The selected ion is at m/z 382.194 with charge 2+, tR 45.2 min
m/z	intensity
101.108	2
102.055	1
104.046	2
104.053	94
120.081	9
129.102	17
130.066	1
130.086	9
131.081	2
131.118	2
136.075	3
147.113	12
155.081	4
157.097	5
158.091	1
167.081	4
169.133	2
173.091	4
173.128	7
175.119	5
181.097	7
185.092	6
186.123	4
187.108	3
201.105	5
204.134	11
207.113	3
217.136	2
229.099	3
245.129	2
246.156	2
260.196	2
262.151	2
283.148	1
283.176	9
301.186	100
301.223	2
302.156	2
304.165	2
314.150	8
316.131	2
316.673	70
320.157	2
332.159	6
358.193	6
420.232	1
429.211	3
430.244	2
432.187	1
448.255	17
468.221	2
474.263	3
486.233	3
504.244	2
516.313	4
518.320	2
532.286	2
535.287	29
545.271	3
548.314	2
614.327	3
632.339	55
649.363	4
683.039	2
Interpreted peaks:
- K immonium, 101.108
- M immonium, 104.053
- F immonium, 120.081
- y1-H2O, 129.102
- y1-NH3, 130.086
- y1, 147.113
- internal PG, 155.081
- internal PS-CO, 157.097
- internal PS-H2O, 167.081
- internal PS, 185.092
- y2-H2O, 186.123
- y2-NH3, 187.108
- a2, 201.105
- y2, 204.134
- b2, 229.099
- internal FP, 245.129
- y3-H2O, 283.176
- y3, 301.186
- internal PSF-H2O, 314.150
- b3, 316.131
- y6²⁺, 316.673
- internal PSF, 332.159
- internal PSFP, 429.211
- y4-H2O, 430.244
- y4, 448.255
- internal PSFPG, 486.233
- y5, 535.287
- y6-H2O, 614.327
- y6, 632.339
Assignment: MPSFPGK - 99%
Molecular formula: C35H54N8O9S
Calculated monoisotopic mass: 762.3734 Da
Share of listed intensity explained: 84%
Cleavages seen: 6 of 6
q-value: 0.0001
Species: Marchantia polymorpha

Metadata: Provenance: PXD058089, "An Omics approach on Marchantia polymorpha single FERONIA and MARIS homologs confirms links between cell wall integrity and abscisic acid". Sample organism: Marchantia polymorpha. The sample: run type: fraction series; material: thallus with rhizoids; pooled conditions: Tak-1, Tak-2, Mpfer-1, Mpmri-1; extract: strong cation exchange fractionation; fraction: SCX fraction 8. The sample was digested using trypsin. MS/MS on Q Exactive Plus, fragmentation by HCD.